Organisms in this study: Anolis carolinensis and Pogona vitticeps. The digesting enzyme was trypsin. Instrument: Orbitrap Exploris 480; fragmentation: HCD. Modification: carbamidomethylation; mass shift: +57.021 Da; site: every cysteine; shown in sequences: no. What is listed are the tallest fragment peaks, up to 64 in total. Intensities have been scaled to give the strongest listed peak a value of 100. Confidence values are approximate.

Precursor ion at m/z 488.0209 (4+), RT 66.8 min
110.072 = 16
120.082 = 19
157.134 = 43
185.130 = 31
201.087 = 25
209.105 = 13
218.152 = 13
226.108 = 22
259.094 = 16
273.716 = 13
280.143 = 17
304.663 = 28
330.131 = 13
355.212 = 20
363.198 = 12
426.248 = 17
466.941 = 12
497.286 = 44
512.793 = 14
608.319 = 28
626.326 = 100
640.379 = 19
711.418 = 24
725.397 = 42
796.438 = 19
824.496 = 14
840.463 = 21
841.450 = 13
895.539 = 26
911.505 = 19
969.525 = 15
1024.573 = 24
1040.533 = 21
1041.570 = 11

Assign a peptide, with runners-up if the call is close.
LAIRLQEAEEAVEAAHAK, very high, 99%

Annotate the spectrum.
y2+ at 218.152 | y3+ at 355.212 | y4+ at 426.248 | y5+ at 497.286 | y6+ at 626.326 | y7+ at 725.397 | y7++ at 363.198 | y8+ at 796.438 | b2+ at 185.130 | b7+ at 824.496 | b8+ at 895.539 | b9+ at 1024.573 | b9++ at 512.793 | y6-H2O+ at 608.319 | y6-H2O++ at 304.663 | a2+ at 157.134 | int(EA) at 201.087 | int(AH) at 209.105 | int(EE) at 259.094 | int(AAH) at 280.143 | int(EAE) at 330.131 | Imm-H at 110.072

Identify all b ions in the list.
b2, b7, b8 and b9.

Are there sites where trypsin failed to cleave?
missed=1; after R4.